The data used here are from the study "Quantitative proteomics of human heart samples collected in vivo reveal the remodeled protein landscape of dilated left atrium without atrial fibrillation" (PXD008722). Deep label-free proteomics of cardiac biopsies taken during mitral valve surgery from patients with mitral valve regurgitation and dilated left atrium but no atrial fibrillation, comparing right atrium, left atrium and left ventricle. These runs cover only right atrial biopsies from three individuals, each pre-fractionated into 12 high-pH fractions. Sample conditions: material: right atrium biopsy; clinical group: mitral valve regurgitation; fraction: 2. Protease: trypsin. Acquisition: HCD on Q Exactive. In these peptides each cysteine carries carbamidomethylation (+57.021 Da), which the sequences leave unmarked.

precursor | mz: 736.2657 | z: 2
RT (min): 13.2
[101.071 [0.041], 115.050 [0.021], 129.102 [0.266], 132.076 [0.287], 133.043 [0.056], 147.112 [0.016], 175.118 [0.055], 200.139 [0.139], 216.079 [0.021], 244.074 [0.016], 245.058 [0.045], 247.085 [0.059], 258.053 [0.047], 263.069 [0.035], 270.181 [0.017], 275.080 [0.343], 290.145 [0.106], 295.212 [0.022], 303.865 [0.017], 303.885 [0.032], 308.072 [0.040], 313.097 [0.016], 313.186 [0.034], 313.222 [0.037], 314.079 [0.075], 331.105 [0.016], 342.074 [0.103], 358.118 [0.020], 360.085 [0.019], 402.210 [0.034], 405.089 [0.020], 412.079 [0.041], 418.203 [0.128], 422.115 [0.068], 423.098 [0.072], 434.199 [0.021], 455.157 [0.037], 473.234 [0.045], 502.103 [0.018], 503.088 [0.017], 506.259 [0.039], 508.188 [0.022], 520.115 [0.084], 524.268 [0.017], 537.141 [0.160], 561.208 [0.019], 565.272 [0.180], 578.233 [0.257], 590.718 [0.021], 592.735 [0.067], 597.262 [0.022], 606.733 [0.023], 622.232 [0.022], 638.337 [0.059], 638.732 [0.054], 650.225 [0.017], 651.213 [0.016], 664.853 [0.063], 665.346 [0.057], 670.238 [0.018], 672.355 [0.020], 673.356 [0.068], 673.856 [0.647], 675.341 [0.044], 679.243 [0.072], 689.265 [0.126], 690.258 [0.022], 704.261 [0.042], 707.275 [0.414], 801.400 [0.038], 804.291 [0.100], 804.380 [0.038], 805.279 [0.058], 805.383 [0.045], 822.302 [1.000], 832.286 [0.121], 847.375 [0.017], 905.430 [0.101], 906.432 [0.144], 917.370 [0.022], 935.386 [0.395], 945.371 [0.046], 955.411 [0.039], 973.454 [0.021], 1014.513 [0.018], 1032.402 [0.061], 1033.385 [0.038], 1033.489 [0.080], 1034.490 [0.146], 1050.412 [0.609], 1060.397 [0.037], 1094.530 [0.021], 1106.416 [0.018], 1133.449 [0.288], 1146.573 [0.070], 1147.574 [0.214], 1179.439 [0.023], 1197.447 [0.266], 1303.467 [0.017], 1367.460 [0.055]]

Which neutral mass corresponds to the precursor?
Using (m/z − 1.00728) × 2, the mass is 1470.517 Da.

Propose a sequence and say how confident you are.
NCM[Oxidation]DIDECQRD
Posterior probability: 99%
Alternatives: none found

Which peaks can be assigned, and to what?
822.302 y6
1050.412 y8
707.275 y5
935.386 y7
275.080 b2
1133.449 y9-CH4SO
1197.447 y9
578.233 y4
537.141 b4
418.203 y3
689.265 y5-H2O
290.145 y2
804.291 y6-H2O
520.115 b4-NH3
423.098 int(CM[Oxidation]D)
679.243 y10++
422.115 b3
1032.402 y8-H2O
247.085 a2
805.279 y6-NH3
133.043 Imm-C(cam)
258.053 b2-NH3
704.261 p-CH4SO++
101.071 Imm-Q
308.072 int(CM[Oxidation])
1033.385 y8-NH3
263.069 int(M[Oxidation]D)
1179.439 y9-H2O
622.232 a5
917.370 y7-H2O
590.718 y9-NH3++
358.118 b3-CH4SO
405.089 b3-NH3
561.208 y4-NH3
670.238 y10-H2O++
650.225 b5

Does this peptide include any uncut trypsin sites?
1: after R10.

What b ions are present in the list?
b2, b3, b4 and b5.